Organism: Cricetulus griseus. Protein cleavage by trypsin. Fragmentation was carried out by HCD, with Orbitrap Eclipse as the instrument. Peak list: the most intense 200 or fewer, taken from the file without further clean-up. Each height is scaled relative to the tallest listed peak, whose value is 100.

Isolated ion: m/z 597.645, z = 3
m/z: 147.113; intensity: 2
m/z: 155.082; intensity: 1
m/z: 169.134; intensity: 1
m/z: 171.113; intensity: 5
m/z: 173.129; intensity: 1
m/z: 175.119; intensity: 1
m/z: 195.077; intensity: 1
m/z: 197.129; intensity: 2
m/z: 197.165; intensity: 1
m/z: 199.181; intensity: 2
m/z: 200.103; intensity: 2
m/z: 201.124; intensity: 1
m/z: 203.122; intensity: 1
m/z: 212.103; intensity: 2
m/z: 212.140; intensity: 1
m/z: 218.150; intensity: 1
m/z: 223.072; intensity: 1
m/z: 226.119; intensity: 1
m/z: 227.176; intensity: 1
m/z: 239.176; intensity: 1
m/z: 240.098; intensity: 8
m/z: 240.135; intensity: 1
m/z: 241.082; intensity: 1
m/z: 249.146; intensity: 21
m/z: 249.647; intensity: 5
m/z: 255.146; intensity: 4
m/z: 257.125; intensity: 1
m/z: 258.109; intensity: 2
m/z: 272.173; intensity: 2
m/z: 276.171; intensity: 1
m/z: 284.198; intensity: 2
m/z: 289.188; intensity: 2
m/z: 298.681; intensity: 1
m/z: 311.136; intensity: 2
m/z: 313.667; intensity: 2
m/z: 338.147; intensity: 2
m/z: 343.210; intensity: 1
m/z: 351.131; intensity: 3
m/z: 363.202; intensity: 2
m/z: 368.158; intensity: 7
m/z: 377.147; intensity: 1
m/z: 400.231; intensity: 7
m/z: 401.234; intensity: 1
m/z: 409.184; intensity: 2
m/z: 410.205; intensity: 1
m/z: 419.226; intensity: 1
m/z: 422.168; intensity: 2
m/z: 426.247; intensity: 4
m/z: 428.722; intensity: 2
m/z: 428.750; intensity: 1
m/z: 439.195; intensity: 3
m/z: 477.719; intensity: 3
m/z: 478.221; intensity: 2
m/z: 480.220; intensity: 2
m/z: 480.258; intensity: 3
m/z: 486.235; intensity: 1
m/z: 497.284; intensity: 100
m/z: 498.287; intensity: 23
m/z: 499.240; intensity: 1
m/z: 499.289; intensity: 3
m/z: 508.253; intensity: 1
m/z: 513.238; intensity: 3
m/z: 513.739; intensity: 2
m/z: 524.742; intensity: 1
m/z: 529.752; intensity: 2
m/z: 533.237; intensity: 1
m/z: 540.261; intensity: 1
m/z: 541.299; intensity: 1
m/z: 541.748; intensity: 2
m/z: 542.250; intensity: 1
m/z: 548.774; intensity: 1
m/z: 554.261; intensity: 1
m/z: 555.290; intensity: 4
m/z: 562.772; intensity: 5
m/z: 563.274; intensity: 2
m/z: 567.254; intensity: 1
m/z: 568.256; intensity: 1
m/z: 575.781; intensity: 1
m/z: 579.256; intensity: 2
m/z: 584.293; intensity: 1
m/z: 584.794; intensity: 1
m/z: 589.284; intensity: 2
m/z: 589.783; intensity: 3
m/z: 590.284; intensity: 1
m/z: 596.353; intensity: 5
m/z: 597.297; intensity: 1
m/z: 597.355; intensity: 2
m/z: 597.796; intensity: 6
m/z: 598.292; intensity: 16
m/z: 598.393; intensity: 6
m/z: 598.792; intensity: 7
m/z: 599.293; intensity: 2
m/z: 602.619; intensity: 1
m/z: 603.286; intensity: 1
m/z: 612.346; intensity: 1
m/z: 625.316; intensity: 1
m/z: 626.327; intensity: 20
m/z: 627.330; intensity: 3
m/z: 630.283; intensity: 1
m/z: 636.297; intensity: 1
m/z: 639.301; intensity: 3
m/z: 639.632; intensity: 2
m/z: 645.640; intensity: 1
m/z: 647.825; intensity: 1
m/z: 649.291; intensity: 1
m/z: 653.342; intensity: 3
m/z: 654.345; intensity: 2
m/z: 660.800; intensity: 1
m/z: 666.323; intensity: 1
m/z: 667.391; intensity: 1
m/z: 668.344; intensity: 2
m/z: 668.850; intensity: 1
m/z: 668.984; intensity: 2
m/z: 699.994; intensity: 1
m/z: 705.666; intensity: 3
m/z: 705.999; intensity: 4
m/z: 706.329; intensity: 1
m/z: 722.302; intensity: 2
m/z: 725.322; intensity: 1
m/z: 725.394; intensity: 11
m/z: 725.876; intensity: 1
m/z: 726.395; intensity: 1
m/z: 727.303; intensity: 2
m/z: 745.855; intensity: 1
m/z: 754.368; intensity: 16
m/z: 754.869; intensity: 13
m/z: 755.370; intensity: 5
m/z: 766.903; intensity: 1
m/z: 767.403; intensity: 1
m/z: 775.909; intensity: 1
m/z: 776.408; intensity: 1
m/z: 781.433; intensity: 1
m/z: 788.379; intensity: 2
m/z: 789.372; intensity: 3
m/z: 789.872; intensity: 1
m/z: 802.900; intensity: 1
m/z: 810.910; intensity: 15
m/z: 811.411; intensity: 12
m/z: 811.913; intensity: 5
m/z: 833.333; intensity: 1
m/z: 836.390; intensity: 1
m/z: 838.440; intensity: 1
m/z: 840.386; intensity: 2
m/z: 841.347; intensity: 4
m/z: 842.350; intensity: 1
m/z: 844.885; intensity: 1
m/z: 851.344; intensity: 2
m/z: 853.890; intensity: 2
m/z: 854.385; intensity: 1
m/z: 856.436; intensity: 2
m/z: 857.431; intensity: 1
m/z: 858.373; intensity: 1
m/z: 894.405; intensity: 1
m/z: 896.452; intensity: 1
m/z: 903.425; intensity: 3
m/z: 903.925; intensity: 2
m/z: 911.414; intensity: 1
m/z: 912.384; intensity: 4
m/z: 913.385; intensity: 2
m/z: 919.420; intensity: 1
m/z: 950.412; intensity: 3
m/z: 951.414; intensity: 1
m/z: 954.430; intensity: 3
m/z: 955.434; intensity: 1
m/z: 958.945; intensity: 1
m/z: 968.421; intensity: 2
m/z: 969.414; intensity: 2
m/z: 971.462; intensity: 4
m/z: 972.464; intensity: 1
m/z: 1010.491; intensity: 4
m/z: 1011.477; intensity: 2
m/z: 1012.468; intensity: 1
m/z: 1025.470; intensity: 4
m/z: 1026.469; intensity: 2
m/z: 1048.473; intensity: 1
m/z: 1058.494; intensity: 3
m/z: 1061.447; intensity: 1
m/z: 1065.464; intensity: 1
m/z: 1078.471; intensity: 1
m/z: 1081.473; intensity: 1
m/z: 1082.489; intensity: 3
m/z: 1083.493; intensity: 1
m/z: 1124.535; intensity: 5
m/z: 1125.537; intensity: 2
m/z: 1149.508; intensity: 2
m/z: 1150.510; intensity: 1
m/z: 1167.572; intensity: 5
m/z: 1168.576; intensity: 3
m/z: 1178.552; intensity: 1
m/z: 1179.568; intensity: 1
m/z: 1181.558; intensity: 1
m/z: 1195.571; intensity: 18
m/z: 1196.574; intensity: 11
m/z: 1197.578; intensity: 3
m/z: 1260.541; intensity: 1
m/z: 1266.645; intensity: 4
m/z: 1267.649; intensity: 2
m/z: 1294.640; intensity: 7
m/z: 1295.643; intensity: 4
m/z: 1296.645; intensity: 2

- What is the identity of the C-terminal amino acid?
  Arginine, R.

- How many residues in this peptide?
  Its length is 18 residues.

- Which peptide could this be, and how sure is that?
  {"GLLGDRPEGDNAVPGAPR": "99%"}

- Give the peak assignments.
  y1 at 175.119 | y2 at 272.173 | y3 at 343.210 | y4 at 400.231 | y5 at 497.284 | y5++ at 249.146 | y6++ at 298.681 | y7 at 667.391 | y8 at 781.433 | y9 at 896.452 | y12 at 1179.568 | y13++ at 668.344 | y15++ at 754.368 | y16++ at 810.910 | b2 at 171.113 | b3 at 284.198 | b6 at 612.346 | b8 at 838.440 | b10 at 1010.491 | b11 at 1124.535 | b11++ at 562.772 | b12 at 1195.571 | b13 at 1294.640 | b13++ at 647.825 | y2-NH3 at 255.146 | y5-NH3 at 480.258 | y15-NH3++ at 745.855 | b11-NH3++ at 554.261 | b12-NH3 at 1178.552 | b12-H2O++ at 589.284 | b12-NH3++ at 589.783 | a12 at 1167.572 | a13 at 1266.645 | internal PG at 155.082 | internal VP-CO at 169.134 | internal VP at 197.129 | internal LL-CO at 199.181 | internal PGA at 226.119 | internal LL at 227.176 | y5++ M+1 at 249.647 | y4 M+1 at 401.234 | y5 M+1 at 498.287 | y5 M+2 at 499.289 | b11++ M+1 at 563.274 | b12-NH3++ M+1 at 590.284 | y13++ M+1 at 668.850 | y15++ M+1 at 754.869 | y15++ M+2 at 755.370 | y16++ M+1 at 811.411 | y16++ M+2 at 811.913 | b11 M+1 at 1125.537 | a12 M+1 at 1168.576 | b12 M+1 at 1196.574 | b12 M+2 at 1197.578 | a13 M+1 at 1267.649 | b13 M+1 at 1295.643 | b13 M+2 at 1296.645

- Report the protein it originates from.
  Lysosomal dipeptide transporter MFSD1 (Mfsd1, G3I516), residues 10 to 27.

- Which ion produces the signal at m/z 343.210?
  m/z 343.210 is due to y3, that is, the last 3 residues (APR), charge 1+.

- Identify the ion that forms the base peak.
  At m/z 497.284: y5, corresponding to the last 5 residues (PGAPR), charge 1+.

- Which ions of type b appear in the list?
  b2, b3, b6, b8, b10, b11, b12 and b13.